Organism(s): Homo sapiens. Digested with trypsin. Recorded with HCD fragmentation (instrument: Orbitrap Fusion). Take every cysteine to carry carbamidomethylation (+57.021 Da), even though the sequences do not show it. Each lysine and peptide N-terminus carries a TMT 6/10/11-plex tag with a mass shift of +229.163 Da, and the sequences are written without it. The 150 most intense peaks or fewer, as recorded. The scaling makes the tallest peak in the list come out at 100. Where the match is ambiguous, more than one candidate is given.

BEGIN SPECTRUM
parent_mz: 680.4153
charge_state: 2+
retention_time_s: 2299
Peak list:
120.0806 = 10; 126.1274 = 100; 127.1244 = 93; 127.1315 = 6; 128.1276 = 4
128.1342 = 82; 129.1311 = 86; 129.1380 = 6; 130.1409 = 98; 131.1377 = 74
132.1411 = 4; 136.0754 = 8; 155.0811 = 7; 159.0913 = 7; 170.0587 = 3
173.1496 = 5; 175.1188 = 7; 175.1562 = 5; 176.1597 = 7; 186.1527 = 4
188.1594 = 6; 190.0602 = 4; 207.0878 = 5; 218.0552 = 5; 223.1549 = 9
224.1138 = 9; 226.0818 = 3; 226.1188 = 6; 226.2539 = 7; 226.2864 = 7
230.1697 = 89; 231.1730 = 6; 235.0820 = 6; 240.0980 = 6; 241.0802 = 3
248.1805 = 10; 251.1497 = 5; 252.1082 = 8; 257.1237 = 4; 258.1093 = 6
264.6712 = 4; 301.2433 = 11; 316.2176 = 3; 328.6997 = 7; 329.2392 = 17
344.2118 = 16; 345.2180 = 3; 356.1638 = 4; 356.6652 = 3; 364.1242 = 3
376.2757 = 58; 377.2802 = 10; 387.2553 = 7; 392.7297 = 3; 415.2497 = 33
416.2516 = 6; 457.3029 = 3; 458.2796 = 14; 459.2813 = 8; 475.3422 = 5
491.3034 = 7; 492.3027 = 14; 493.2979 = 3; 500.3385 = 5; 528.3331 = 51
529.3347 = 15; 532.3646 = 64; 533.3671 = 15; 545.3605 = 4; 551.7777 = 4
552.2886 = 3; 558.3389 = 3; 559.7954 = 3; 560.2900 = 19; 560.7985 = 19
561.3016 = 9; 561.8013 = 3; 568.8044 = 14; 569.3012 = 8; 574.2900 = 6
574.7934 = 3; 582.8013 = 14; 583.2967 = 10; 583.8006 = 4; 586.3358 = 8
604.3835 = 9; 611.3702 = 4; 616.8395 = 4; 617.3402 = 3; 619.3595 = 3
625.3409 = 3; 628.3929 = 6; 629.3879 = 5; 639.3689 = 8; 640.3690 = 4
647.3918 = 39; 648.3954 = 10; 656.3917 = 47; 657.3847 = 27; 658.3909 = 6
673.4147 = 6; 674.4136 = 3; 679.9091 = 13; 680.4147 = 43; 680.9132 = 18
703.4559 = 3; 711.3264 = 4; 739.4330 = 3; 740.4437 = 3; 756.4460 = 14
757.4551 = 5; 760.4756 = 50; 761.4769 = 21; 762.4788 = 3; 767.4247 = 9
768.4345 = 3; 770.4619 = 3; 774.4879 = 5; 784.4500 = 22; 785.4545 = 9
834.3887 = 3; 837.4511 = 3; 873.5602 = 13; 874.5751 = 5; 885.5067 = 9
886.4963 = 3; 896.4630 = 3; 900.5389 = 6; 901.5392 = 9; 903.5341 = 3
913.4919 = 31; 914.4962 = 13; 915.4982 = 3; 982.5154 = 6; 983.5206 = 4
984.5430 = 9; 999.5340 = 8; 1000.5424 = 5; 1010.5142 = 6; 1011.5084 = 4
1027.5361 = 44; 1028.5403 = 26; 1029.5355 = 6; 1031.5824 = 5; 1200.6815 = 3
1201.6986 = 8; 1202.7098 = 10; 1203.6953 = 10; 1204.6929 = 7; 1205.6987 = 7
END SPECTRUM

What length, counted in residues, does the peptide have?
It contains 8 residues.

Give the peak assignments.
y_1+ +K 376.2757, y_2+ +D 491.3034, y_3+ +L 604.3835, y_4+ +V 703.4559, y_5+ +A 774.4879, y_6+ +E 903.5341, y_7+ +Q 1031.5824, b_1+ +V 329.2392, b_2+ +Q 457.3029, b_3+ +E 586.3358, b_4+ +A 657.3847, b_5+ +V 756.4460, b_7+ +LD 984.5430, y_6-H2O+ 885.5067, y_6-NH3+ 886.4963, b_4-H2O+ 639.3689, b_5-NH3+ 739.4330, a_1+ 301.2433, a_3+ 558.3389, precursor++ 680.4147, cleaved tag 230.1697, tag reporter 126.1274, tag reporter 127.1244, tag reporter 127.1315, tag reporter 128.1276, tag reporter 128.1342, tag reporter 129.1311, tag reporter 129.1380, tag reporter 130.1409, tag reporter 131.1377, tag reporter isotope 132.1411, cleaved tag isotope 231.1730, y_1+ isotope 377.2802, b_4-H2O+ isotope 640.3690, b_4+ isotope 658.3909, precursor++ isotope 680.9132, b_5+ isotope 757.4551

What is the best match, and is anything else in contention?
{"VQEAVLDK": "very high"}